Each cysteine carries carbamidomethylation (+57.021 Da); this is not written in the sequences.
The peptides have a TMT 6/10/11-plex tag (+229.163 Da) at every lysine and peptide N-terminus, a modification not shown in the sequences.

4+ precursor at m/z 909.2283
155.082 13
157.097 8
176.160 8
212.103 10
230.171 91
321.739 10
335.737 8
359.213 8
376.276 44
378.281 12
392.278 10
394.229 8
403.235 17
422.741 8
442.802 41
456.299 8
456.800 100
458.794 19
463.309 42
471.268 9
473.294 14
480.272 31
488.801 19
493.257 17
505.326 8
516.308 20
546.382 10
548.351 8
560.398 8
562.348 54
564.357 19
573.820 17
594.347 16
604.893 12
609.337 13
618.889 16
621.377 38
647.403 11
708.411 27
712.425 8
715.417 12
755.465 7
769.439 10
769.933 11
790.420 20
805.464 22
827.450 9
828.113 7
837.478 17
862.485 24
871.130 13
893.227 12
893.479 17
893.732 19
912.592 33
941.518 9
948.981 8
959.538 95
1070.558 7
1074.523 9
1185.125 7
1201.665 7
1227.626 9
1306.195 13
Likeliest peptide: M(ox)KLEPNLGEDDEDKDLEPGPSGTSK, almost certain
Molecular formula: C144[13C]16H261N33[15N]4O55S
Monoisotopic mass: 3632.8903 Da
Precursor error: -1.7 ppm
Bond coverage: 12 of 24
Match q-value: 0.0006
From protein: Symplekin (Sympk, Q80X82)
Taxon: Mus musculus
Measured neutral mass: 3632.884 Da
Stretches of unproven order: M1-E4, P5-N6, L7-D13, K14-D15, L16-E17
Fragment matches: 230.171 = tag ion, 376.276 = y1, 394.229 = y6-H2O 2+, 403.235 = y6 2+, 422.741 = y7-H2O 2+, 463.309 = y2, 471.268 = y8-H2O 2+, 480.272 = y8 2+, 488.801 = b4 2+, 564.357 = y3, 594.347 = b6 2+, 621.377 = y4, 708.411 = y5, 715.417 = internal-KDLE, 805.464 = y6, 837.478 = y12 2+, 862.485 = y7, 893.227 = p-CH4SO 4+, 893.479 = p-CH4SO 4+ 13C, 893.732 = p-CH4SO 4+ 13C2, 912.592 = b4-CH4SO, 941.518 = y8-H2O, 959.538 = y8, 1201.665 = y10

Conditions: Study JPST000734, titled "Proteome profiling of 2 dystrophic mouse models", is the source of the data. The sample was prepared from Mus musculus. Experimental condition: strain: C57BL/6 background; material: tibialis anterior muscle; health: mixed: healthy and Duchenne muscular dystrophy models; time: 80 weeks of age; multiplexed genotypes: wild type, mdx, mdx52 (3 mice each); fraction: IEF fraction 32. Proteins were digested with trypsin. Peptides were fragmented with HCD and the spectra were recorded on Q Exactive.